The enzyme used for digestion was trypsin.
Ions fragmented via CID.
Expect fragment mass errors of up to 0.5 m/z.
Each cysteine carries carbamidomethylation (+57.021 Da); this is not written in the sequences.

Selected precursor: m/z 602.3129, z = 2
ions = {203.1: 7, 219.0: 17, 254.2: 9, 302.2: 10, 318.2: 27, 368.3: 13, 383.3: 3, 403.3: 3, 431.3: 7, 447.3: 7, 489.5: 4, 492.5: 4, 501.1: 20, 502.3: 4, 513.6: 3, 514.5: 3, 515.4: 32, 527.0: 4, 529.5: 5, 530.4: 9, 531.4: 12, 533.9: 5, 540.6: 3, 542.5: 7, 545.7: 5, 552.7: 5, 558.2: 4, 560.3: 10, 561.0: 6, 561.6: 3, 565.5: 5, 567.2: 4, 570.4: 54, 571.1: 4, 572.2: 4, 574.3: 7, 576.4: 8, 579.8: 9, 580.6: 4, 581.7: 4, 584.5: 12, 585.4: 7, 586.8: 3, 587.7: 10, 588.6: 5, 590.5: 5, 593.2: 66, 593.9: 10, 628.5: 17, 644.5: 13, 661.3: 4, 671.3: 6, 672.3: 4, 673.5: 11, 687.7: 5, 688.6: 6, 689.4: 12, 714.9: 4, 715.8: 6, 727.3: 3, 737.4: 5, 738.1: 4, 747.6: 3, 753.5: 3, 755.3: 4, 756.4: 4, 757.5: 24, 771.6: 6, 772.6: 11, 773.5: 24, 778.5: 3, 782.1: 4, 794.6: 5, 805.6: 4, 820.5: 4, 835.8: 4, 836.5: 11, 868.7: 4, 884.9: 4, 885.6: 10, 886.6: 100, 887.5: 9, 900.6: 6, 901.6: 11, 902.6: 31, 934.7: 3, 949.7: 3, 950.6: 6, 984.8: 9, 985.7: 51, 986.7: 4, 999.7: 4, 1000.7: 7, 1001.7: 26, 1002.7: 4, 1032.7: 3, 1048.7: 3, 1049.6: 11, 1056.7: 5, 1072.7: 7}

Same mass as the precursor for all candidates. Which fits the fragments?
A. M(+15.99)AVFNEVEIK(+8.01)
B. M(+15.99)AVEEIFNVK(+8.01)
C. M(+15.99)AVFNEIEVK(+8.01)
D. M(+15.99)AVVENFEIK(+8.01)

Answer: B, M(+15.99)AVEEIFNVK(+8.01). Count the b and y ions that match: 6 for A, 16 for B, 9 for C and 6 for D.

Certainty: very strong
Ions assigned: 254.2 = y2, 318.2 = b3, 368.3 = y3, 447.3 = b4, 515.4 = y4, 576.4 = b5, 593.2 = p-H2O^2, 628.5 = y5, 689.4 = b6, 757.5 = y6, 836.5 = b7, 886.6 = y7, 887.5 = y7 13C, 950.6 = b8, 985.7 = y8, 986.7 = y8 13C, 1049.6 = b9, 1056.7 = y9